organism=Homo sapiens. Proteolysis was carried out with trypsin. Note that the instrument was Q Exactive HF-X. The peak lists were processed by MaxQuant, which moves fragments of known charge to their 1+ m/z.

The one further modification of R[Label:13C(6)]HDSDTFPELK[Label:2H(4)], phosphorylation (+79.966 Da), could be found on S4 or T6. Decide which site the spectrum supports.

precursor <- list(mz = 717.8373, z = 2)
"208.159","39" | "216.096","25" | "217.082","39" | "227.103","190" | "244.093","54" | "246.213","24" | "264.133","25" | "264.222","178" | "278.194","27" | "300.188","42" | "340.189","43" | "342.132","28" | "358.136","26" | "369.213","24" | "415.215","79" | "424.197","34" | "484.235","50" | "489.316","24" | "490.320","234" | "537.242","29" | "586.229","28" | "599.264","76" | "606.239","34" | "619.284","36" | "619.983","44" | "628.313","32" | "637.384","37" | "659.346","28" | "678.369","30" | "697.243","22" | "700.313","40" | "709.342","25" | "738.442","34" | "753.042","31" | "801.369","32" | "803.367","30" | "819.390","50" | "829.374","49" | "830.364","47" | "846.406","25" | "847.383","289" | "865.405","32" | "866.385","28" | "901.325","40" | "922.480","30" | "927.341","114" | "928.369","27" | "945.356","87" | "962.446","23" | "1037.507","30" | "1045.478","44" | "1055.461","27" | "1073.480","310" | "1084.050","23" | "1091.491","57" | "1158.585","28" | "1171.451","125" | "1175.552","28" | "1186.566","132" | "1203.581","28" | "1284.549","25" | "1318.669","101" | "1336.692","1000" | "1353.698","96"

The observation of b(5) at 697.243 and y(6) at 738.442 is consistent with S4 and inconsistent with T6. It is on S4, making the peptide R[Label:13C(6)]HDS[Phospho]DTFPELK[Label:2H(4)].

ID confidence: 99%
Interpreted peaks: 264.222: y(2), 490.320: y(4), 637.384: y(5), 738.442: y(6), 300.188: b(2), 415.215: b(3), 697.243: b(5), 945.356: b(7), 1171.451: b(9), 586.229: b(9)++, 1284.549: b(10), 246.213: y(2)-H2O, 922.480: y(8)-H3PO4, 1037.507: y(9)-H3PO4, 484.235: b(4)-H3PO4, 599.264: b(5)-H3PO4, 700.313: b(6)-H3PO4, 847.383: b(7)-H3PO4, 927.341: b(7)-H2O, 424.197: b(7)-H3PO4++, 1073.480: b(9)-H3PO4, 537.242: b(9)-H3PO4++, 1186.566: b(10)-H3PO4, 217.082: internal DT, 227.103: internal PE, 340.189: internal PEL